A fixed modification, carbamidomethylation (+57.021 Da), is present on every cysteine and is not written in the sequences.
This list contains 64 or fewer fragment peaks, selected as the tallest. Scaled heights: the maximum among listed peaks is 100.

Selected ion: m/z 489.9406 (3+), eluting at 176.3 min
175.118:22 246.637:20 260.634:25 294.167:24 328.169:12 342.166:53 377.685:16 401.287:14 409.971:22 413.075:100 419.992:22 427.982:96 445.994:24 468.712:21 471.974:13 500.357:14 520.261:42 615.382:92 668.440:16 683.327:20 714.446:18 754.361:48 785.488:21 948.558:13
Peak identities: 175.118 [y1 +R], 401.287 [y3 +LL], 500.357 [y4 +V], 615.382 [y5 +S(fo)], 714.446 [y6 +V], 785.488 [y7 +A], 948.558 [y8 +Y], 294.167 [b2 +RH], 520.261 [b4 +PE], 260.634 [b4 2+], 683.327 [b5 +Y], 342.166 [b5 2+], 754.361 [b6 +A], 377.685 [b6 2+]
Peptide call: RHPEYAVS(fo)VLLR (90%)
Chemical formula: C66H106N20O18
Calculated monoisotopic mass: 1466.7994 Da
Error: +0.4 ppm
Bonds covered: 8 of 11
Source protein: Albumin (ALB, P02769)
Protein positions: 360-371
Species: Bos taurus
Neutral mass: 1466.800 Da
Order not shown by the fragments: R1-H2, P3-E4

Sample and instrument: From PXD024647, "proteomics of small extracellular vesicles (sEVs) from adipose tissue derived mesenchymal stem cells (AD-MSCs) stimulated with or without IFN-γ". The analysed material came from Homo sapiens. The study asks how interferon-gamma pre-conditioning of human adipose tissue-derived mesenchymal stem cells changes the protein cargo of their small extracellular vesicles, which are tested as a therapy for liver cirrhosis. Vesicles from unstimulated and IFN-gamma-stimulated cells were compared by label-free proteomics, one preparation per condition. Recorded for this sample: strain: adipose tissue-derived mesenchymal stem cells (passage 4); material: small extracellular vesicles from culture supernatant; treatment: none (control); medium: serum-free advanced DMEM with GlutaMAX; time: 48 h conditioning; extract: ultracentrifugation-enriched small extracellular vesicles, tryptic digest. Protein digestion was performed with trypsin. The spectra were recorded on Q Exactive HF.